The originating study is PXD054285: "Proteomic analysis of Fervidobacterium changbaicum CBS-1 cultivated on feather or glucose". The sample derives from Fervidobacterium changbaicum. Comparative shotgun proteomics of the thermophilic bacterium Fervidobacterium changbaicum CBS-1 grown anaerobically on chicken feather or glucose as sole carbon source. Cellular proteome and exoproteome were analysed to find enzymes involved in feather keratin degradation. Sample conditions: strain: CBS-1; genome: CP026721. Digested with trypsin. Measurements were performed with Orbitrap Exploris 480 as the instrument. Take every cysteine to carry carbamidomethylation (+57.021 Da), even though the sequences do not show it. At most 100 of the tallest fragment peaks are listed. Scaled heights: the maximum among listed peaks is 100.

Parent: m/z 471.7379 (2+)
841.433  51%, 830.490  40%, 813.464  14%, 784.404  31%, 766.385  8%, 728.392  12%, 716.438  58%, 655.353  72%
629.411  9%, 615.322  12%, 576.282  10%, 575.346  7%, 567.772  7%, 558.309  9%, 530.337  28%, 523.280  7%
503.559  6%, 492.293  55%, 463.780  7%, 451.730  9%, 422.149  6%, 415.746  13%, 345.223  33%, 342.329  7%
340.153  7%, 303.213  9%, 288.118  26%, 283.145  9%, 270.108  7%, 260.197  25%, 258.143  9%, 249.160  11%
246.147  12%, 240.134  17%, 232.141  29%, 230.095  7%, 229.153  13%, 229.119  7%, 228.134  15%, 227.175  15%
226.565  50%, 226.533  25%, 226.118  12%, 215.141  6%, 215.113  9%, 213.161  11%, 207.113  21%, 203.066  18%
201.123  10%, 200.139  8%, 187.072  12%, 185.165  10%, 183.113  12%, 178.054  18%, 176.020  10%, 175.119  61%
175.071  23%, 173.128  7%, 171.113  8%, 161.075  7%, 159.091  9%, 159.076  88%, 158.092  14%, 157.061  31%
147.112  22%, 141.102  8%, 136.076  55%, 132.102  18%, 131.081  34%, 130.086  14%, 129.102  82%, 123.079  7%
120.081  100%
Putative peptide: TGEYFIGR
P(correct): 99%
Mods: none; Calculated monoisotopic mass: 941.4607 Da; Bond coverage: 6 of 7; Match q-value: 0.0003; Protein's organism: Fervidobacterium changbaicum; Specificity: one end was not made by the enzyme; Stretches of unproven order: T1-G2
Explained peaks:
* 120.081 = imm F
* 159.076 = b2+
* 655.353 = y5+
* 175.119 = y1+
* 492.293 = y4+
* 136.076 = imm Y
* 131.081 = a2+
* 345.223 = y3+
* 784.404 = y6+
* 232.141 = y2+
* 288.118 = b3+
* 158.092 = y1-NH3+
* 187.072 = GE internal
* 215.113 = y2-NH3+
* 171.113 = IG internal
* 766.385 = y6-H2O+
* 270.108 = b3-H2O+